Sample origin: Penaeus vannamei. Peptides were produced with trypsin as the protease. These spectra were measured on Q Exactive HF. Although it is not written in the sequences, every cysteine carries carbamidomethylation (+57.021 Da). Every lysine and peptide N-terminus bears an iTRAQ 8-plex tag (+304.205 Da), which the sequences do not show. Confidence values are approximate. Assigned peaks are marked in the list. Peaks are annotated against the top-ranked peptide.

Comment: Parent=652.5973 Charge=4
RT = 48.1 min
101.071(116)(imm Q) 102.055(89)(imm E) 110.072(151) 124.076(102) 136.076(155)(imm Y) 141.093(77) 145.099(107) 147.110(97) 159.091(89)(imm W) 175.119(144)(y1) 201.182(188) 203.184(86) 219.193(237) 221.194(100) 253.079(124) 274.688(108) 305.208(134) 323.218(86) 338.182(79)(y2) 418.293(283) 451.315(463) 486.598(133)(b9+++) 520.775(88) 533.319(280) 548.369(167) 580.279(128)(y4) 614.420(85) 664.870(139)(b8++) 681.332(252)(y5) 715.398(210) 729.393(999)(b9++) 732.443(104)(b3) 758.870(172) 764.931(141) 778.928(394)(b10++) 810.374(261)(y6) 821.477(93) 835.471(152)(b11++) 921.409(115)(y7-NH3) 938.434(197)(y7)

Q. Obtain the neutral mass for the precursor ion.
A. With 1.00728 as the proton mass, (m/z − 1.00728) × 4 = 2606.360 Da.

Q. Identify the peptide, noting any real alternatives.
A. RRDPELWAEVLQETNQYR (99%)

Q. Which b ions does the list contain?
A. b3, b8, b9, b10 and b11.

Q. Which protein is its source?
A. Clathrin heavy chain (A0A1B1LJC9), residues 957 to 974 (shared; other genes: 1).

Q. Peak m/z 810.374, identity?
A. The ion at m/z 810.374 is y6, corresponding to the last 6 residues (ETNQYR), charge 1+.